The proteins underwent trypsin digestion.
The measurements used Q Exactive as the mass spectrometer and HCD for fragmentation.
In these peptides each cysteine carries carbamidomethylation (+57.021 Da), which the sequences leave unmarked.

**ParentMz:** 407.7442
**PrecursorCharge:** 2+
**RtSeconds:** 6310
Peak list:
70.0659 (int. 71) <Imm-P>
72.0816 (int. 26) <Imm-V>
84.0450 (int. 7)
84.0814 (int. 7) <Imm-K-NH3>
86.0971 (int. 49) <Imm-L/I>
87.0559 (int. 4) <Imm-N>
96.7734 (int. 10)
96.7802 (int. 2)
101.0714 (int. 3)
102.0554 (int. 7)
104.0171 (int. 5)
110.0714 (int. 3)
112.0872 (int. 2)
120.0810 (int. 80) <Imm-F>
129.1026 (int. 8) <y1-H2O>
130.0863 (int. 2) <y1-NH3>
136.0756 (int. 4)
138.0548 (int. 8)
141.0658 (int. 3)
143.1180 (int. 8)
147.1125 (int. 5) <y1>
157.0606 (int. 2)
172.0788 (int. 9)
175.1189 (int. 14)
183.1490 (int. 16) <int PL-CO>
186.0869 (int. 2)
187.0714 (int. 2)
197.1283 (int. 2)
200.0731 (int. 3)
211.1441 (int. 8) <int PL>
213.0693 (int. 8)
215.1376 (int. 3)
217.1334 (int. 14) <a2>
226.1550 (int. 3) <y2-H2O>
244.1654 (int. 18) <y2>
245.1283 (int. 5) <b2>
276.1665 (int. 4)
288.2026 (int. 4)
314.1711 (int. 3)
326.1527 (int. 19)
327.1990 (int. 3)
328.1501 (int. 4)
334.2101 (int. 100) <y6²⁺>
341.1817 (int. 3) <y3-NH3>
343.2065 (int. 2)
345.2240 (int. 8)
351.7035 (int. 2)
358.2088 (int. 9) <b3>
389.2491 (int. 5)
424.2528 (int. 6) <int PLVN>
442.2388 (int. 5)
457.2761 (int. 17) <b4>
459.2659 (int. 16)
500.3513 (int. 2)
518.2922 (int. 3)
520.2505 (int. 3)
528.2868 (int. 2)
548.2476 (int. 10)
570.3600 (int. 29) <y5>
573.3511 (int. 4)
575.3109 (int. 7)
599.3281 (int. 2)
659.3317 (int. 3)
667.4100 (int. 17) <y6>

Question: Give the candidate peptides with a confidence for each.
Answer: FPLVNPK
Posterior probability: 0.99
Runners-up: nothing close

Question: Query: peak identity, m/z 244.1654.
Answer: The ion y2 accounts for m/z 244.1654: the last 2 residues (PK), charge 1+.

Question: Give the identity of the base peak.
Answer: At m/z 334.2101 the ion is y6²⁺, which denotes the last 6 residues (PLVNPK), charge 2+.

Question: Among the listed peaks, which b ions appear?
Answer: b2, b3 and b4.

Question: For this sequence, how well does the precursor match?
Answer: Calc. m/z 407.7447, error -1.3 ppm.